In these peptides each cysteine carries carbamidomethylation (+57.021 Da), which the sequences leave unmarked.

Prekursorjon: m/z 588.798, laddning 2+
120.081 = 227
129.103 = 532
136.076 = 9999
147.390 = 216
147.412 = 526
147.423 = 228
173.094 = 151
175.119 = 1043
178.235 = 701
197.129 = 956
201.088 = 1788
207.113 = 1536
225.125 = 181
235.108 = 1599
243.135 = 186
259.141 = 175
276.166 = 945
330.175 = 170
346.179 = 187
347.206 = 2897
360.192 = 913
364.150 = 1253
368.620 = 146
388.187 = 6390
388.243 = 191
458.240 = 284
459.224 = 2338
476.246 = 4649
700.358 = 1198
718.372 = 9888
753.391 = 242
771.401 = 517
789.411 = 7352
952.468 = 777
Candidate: (-17.03)-QIYAELEATR
Conf.: very high, 99%
Calculated monoisotopic mass: 1175.5823 Da
Bonds covered: 7 of 9
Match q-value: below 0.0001
Assigned peaks: 175.12 [y1], 276.17 [y2], 347.21 [y3], 476.25 [y4], 718.37 [y6], 789.41 [y7], 952.47 [y8], 225.13 [b2], 388.19 [b3], 459.22 [b4], 259.14 [y2-NH3], 330.18 [y3-NH3], 458.24 [y4-H2O], 700.36 [y6-H2O], 771.40 [y7-H2O], 207.11 [b2-H2O], 197.13 [a2], 360.19 [a3], 173.09 [AT internal], 201.09 [AE internal], 235.11 [YA internal], 243.14 [EL internal], 364.15 [YAE internal], 136.08 [imm. Y]

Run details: Organisms in this study: Spodoptera frugiperda and Trichoplusia ni. Conditions of this sample: strain: High Five; material: cells; extract: tryptic peptides, high pH reversed-phase prefractionated; method: MaxQuant Andromeda peak list, HCD FTMS. Cleaved with trypsin. Fragments with a clear isotope pattern were recalculated as singly charged ions.